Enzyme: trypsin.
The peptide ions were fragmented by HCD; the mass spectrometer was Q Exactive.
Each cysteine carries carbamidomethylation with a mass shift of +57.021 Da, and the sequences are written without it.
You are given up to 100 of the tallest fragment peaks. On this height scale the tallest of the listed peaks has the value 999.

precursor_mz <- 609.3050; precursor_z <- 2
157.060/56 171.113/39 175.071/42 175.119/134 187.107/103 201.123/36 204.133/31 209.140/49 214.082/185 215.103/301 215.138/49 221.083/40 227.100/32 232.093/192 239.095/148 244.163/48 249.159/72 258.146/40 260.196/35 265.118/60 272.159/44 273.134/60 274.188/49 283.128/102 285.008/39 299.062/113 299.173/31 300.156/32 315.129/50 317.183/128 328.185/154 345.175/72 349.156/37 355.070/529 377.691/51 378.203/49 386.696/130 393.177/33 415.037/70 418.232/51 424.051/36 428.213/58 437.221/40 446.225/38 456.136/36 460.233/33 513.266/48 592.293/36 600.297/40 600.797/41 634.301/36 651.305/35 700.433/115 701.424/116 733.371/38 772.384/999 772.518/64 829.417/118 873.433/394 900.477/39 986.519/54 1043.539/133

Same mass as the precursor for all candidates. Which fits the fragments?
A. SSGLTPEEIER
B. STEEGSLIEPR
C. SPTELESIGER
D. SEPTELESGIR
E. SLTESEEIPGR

Option A: SSGLTPEEIER.

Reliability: 0.99
Peak assignments:
772.384,y6
873.433,y7
232.093,b3
214.082,b3-H2O
175.119,y1
1043.539,y9
386.696,y6++
317.183,a4
345.175,b4
428.213,b5-H2O
157.060,b2-H2O
986.519,y8
418.232,a5
377.691,y6-H2O++
215.138,internal LT
513.266,y9-H2O++
272.159,internal GLT
175.071,b2
600.797,parent-NH3++
437.221,y7++
600.297,parent-H2O++
258.146,internal SGL
171.113,internal GL
446.225,b5